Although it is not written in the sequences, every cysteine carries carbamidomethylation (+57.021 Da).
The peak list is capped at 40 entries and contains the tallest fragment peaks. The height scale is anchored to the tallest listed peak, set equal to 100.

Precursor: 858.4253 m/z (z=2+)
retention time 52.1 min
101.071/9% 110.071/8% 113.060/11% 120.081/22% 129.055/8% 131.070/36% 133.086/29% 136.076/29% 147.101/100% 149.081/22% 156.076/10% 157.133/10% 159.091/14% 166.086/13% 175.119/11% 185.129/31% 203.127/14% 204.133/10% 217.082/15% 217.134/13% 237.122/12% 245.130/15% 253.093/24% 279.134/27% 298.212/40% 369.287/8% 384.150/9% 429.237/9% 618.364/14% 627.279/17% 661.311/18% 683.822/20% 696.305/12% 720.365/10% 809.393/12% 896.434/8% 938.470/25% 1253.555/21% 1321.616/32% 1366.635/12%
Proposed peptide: DHPFAQLSGADNIIAF
Probability correct: 0.99
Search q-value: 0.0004
Peaks accounted for: 298.212 is internal IIA | 253.093 is b2 | 120.081 is immonium F | 1253.555 is b12 | 683.822 is b13^2 | 627.279 is b12^2 | 166.086 is y1 | 809.393 is b7 | 237.122 is y2 | 696.305 is b6 | 1366.635 is b13 | 101.071 is immonium Q | 110.071 is immonium H

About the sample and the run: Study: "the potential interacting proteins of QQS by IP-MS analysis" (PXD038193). Source species: Arabidopsis thaliana. The sample: material: anthers; time: flower stage 12-15; genotype: QQS overexpression (35S:QQS-GFP); extract: anti-GFP immunoprecipitation. The peptides result from digestion with trypsin. Setup: LTQ, HCD.